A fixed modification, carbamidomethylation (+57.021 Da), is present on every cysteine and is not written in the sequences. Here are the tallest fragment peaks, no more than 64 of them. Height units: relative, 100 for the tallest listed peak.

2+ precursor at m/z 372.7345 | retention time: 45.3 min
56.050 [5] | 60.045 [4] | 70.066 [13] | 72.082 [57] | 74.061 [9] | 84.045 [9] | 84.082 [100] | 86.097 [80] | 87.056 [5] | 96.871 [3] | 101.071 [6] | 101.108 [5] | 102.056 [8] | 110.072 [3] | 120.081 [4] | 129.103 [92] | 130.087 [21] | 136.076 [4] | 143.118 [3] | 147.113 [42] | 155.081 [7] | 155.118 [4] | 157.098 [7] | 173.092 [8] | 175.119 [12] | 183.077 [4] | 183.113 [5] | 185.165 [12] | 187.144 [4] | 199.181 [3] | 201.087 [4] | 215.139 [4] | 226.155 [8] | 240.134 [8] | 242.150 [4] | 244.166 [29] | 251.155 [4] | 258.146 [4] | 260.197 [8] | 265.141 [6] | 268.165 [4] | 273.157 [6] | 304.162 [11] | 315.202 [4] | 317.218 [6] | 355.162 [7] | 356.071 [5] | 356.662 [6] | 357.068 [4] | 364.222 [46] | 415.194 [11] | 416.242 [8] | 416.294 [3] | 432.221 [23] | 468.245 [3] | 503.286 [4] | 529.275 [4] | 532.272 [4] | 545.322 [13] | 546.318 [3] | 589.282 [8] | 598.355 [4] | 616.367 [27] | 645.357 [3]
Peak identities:
147.11	y1 +K
260.20	y2 +L
317.22	y3 +G
545.32	y5 +EV
616.37	y6 +A
598.36	b6
129.10	y1-H2O
130.09	y1-NH3
183.11	b2-NH3
468.25	b5-NH3
101.11	a1
364.22	precursor-NH3++
72.08	imm. V
84.05	imm. E-H2O
84.08	imm. K-NH3
86.10	imm. L/I
102.06	imm. E
Best hit: KAEVGLK, 99%
Molecular formula: C33H61N9O10 | Theoretical neutral mass: 743.4541 Da | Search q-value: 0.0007 | Neutral mass: 743.454 Da

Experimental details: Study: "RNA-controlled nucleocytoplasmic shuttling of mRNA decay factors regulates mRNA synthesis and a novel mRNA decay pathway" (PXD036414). The sample analysed here came from Saccharomyces cerevisiae. The sample: treatment: anti-FLAG pull-down (bait Xrn1-FLAG); extract: SDS-PAGE in-gel tryptic digest. The protease here was trypsin. Fragmentation: HCD; instrument: Q Exactive.